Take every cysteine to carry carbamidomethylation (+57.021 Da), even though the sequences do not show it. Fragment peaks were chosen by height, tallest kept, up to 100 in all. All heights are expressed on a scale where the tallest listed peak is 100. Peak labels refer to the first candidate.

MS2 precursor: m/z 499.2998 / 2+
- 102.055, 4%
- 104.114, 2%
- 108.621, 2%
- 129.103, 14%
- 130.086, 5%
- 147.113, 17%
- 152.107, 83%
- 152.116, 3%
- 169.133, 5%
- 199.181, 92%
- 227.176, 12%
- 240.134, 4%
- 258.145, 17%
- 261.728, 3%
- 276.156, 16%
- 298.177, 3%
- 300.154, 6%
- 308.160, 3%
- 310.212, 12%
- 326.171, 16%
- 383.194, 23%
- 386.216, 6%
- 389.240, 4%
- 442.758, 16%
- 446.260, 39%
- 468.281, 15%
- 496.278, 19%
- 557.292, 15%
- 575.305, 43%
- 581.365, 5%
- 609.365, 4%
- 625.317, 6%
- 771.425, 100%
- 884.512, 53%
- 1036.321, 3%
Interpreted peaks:
- 147.113: y1 +K
- 276.156: y2 +E
- 389.240: y3 +I
- 446.260: y4 +G
- 575.305: y5 +E
- 771.425: y6 +K[+68.0262]
- 386.216: y6^2+
- 884.512: y7 +L
- 442.758: y7^2+
- 227.176: b2 +IL
- 609.365: b5 +K[+68.0262]EG
- 129.103: y1-H2O
- 130.086: y1-NH3
- 258.145: y2-H2O
- 557.292: y5-H2O
- 199.181: a2
- 581.365: a5
- 298.177: int. K[+68.0262]E-CO
- 300.154: int. EGI
- 308.160: int. K[+68.0262]E-H2O
- 310.212: int. LK[+68.0262]
- 326.171: int. K[+68.0262]E
- 383.194: int. K[+68.0262]EG
- 496.278: int. LK[+68.0262]EG
- 102.055: immonium E
Putative IDs:
1) ILK[+68.0262]EGIEK [confident, 99%]
Elemental formula: C46H80N10O14 | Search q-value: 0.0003 | Source protein: Enolase (eno, P0A6Q1) | Protein positions: 326-333 | Protein's organism: Escherichia coli

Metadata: This one is from Escherichia coli. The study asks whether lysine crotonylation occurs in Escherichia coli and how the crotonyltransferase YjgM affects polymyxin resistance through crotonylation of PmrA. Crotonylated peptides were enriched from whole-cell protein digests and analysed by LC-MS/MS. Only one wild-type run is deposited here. Sample conditions: material: whole-cell protein; genotype: wild type; extract: crotonyl-lysine peptide enrichment. The digestion used trypsin. The measurements used Q Exactive as the mass spectrometer and HCD for fragmentation.